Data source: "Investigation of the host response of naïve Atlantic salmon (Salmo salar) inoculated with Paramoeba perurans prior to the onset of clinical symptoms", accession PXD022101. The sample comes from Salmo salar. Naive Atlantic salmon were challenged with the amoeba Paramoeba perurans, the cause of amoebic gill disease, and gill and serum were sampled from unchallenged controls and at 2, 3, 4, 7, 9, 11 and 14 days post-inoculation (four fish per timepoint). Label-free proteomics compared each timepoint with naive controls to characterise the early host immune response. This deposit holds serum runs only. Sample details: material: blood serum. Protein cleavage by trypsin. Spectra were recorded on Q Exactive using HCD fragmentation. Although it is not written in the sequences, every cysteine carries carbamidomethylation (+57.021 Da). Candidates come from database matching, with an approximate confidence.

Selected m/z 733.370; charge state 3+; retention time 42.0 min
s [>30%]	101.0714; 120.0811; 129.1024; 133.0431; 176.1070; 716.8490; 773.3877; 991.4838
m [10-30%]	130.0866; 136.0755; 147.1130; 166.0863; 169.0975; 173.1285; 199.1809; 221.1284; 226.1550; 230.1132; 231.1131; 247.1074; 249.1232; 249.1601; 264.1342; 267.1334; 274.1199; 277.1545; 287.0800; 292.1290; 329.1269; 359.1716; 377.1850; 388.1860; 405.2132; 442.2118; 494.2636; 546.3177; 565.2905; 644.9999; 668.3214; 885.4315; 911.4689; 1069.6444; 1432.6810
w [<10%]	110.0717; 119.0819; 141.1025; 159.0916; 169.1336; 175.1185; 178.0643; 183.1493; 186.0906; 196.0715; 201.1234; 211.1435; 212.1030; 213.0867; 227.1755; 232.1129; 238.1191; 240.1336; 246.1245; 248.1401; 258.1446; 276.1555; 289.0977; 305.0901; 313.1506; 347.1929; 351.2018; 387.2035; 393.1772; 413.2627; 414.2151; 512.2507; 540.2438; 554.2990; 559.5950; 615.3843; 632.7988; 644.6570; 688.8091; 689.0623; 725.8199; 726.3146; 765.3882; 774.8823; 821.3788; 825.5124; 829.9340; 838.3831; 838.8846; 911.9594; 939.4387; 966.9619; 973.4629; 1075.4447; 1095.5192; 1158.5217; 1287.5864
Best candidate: FTQYILPACLPERDFAEK - 99%
Modified residues: only the fixed ones
Molecular formula: C101H152N24O29S
Monoisotopic mass: 2197.0878 Da
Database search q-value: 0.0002
Taxon: Salmo salar
Residues the ladder does not order: F1-T2, C9-L10, P11-E12, R13-D14
Peaks accounted for: y1 at 147.11 | y2 at 276.16 | y3 at 347.19 | y4 at 494.26 | y6 at 765.39 | y8 at 991.48 | y10^2 at 632.80 | y11^2 at 668.32 | y12 at 1432.68 | y12^2 at 716.85 | y13^2 at 773.39 | y14^2 at 829.93 | y15^2 at 911.47 | b2 at 249.12 | b3 at 377.19 | b4 at 540.24 | y1-H2O at 129.10 | y1-NH3 at 130.09 | y2-H2O at 258.14 | y8-H2O at 973.46 | b2-H2O at 231.11 | b3-H2O at 359.17 | a2 at 221.13 | a4 at 512.25 | int(PAC) at 329.13 | int(TQY) at 393.18 | int(QYI) at 405.21 | int(LPAC) at 442.21 | immonium Q at 101.07 | immonium F at 120.08 | immonium C(cam) at 133.04 | immonium Y at 136.08